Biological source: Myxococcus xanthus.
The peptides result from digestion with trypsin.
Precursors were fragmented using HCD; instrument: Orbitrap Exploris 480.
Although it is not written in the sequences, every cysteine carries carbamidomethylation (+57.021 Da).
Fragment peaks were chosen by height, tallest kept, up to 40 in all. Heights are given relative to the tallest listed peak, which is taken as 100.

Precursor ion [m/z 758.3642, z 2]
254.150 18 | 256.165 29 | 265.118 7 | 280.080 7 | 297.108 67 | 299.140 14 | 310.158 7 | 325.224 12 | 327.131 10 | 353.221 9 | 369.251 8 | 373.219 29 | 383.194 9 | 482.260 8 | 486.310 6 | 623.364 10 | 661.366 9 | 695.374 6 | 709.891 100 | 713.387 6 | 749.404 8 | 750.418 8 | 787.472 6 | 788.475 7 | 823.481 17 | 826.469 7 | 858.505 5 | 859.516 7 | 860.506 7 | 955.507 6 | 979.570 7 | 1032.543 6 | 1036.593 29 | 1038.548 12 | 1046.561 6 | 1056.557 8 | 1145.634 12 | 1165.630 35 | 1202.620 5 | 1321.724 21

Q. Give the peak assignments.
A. b3+ 256.165, y2+ 297.108, b4+ 369.251, b7-H2O+ 695.374, b7+ 713.387, b8+ 826.469, b9+ 955.507, b10-H2O+ 1038.548, b10+ 1056.557

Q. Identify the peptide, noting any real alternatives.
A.
  GVVLQDTLETYYD (99%)

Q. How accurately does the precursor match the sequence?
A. The calculated m/z comes out at 758.3643, for an error of -0.1 ppm.

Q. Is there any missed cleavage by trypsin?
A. None were missed.

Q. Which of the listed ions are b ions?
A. b3, b4, b7, b8, b9 and b10.